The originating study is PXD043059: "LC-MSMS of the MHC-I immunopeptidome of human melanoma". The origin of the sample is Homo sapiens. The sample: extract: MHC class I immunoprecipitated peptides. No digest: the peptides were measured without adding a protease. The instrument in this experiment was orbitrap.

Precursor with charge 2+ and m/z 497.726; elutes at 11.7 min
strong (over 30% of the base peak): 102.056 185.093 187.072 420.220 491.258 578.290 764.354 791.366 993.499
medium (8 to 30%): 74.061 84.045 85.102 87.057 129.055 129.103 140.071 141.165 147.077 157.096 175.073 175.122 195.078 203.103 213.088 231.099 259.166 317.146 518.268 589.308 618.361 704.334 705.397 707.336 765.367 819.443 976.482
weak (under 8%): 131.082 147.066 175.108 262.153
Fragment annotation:
175.122 → y1 +R
262.153 → y2 +S
420.220 → y4 +GT
491.258 → y5 +A
578.290 → y6 +S
707.336 → y7 +E
764.354 → y8 +G
231.099 → b2 +ET
213.088 → b2-H2O
102.056 → a1
203.103 → a2
187.072 → internal-GE
317.146 → internal-SAGT
74.061 → imm T
84.045 → imm E-H2O
Proposed sequence: ETGESAGTSR, probability 0.99
Mods: none
Calculated monoisotopic mass: 993.4363 Da
Protein match: TSC22 domain family protein 4 (TSC22D4, Q9Y3Q8)
Residues the ladder does not order: E1-T2, G7-T8